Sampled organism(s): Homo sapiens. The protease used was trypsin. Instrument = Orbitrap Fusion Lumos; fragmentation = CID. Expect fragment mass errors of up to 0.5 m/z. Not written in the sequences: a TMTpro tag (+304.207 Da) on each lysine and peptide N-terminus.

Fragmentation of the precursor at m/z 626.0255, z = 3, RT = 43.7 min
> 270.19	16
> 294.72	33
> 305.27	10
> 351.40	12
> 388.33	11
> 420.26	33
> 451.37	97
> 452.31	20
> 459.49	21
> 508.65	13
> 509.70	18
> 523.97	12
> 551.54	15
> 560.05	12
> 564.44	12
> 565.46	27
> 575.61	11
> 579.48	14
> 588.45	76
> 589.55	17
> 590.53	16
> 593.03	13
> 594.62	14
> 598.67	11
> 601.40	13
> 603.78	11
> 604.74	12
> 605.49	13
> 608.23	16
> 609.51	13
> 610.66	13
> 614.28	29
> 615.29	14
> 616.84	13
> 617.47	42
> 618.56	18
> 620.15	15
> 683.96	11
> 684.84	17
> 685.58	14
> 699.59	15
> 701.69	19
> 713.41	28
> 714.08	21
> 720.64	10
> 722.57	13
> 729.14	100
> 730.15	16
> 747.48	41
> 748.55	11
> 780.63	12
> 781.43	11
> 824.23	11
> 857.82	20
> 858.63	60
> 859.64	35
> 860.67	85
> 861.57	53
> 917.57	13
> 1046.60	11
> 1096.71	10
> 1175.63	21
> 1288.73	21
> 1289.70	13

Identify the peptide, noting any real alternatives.
ALEELGEELHK
Est. probability: 99%

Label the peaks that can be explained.
y1 = 451.37 | y2 = 588.45 | y2++ = 294.72 | y3++ = 351.40 | y7++ = 565.46 | y8+++ = 420.26 | b4 = 747.48 | b5 = 860.67 | b6 = 917.57 | b6++ = 459.49 | b7 = 1046.60 | b7++ = 523.97 | b8 = 1175.63 | b9 = 1288.73 | b10++ = 713.41 | y9-H2O++ = 685.58 | b8-H2O++ = 579.48 | precursor-H2O+++ = 620.15 | y1 isotope = 452.31 | y2 isotope = 589.55 | b4 isotope = 748.55 | b5 isotope = 861.57 | b9 isotope = 1289.70